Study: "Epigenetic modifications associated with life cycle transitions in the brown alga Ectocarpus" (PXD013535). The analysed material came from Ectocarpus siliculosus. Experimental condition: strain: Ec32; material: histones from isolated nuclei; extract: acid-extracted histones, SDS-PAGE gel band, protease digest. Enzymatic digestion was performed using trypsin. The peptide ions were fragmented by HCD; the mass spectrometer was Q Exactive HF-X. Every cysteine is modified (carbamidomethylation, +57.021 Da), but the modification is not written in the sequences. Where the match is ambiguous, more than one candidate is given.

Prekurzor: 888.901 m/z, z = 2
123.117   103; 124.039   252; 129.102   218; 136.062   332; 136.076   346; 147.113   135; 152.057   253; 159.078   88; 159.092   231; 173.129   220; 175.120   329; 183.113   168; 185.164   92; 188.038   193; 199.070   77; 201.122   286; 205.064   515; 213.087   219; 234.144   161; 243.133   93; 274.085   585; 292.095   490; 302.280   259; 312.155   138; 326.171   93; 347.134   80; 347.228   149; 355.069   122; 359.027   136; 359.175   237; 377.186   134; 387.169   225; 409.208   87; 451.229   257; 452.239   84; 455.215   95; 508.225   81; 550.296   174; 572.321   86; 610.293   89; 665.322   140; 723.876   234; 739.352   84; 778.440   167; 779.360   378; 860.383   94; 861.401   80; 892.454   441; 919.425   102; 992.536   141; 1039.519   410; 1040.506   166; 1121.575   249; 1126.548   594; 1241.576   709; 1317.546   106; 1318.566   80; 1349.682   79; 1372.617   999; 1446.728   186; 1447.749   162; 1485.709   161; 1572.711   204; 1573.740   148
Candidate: GM[Oxidation]SIMN[Deamidated]SFINDVFER
Match confidence: confident, 99%
Formula: C76H117N19O26S2
Calculated monoisotopic mass: 1775.7859 Da
Explained intensity: 53%
Taxon: Ectocarpus siliculosus
Assignments: 173.129 is internal-SI-CO; 175.120 is y1; 183.113 is internal-SI-H2O; 201.122 is internal-SI; 205.064 is b2; 274.085 is b3-H2O; 292.095 is b3; 387.169 is b4-H2O; 451.229 is y3; 550.296 is y4; 665.322 is y5; 779.360 is y6; 860.383 is y14(2+); 892.454 is y7; 1039.519 is y8; 1126.548 is y9; 1241.576 is y10; 1372.617 is y11; 1485.709 is y12; 1572.711 is y13